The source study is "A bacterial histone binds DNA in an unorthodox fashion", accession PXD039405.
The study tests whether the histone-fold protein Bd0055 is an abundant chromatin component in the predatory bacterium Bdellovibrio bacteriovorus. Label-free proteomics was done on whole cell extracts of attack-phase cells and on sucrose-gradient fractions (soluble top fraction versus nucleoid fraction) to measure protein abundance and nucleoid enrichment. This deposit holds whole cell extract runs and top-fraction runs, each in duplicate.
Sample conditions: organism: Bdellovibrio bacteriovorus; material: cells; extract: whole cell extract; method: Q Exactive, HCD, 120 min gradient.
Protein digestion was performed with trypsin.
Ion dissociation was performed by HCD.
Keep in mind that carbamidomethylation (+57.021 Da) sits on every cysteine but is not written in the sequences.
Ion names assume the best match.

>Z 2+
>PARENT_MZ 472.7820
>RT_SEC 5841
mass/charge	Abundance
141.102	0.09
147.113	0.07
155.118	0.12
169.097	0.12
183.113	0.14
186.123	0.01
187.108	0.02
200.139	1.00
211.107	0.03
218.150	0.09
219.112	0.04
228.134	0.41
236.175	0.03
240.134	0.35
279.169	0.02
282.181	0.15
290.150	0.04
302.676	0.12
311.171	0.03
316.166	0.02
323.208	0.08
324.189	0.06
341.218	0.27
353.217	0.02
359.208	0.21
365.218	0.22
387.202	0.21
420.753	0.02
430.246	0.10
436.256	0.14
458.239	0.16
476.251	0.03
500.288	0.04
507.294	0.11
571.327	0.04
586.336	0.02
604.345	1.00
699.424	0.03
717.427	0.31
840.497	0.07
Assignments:
| m/z | ion |
|---|---|
| 141.102 | int PA-CO |
| 147.113 | y(1) |
| 169.097 | int PA |
| 200.139 | a(2) |
| 211.107 | b(2)-NH3 |
| 218.150 | y(2) |
| 219.112 | int AF |
| 228.134 | b(2) |
| 240.134 | int PAA |
| 282.181 | int LPA |
| 290.150 | int AAF |
| 302.676 | y(6)²⁺ |
| 323.208 | b(3)-H2O |
| 324.189 | b(3)-NH3 |
| 341.218 | b(3) |
| 353.217 | int LPAA |
| 365.218 | y(3) |
| 387.202 | int PAAF |
| 436.256 | y(4) |
| 458.239 | int PAAFA |
| 507.294 | y(5) |
| 604.345 | y(6) |
| 717.427 | y(7) |
Call: NLLPAAFAK - 99%
PTMs: none
Theoretical neutral mass: 943.5491 Da
Intensity explained: 84%
Cleavages seen: 7 of 8
Residues whose order the peaks leave open: N1-L2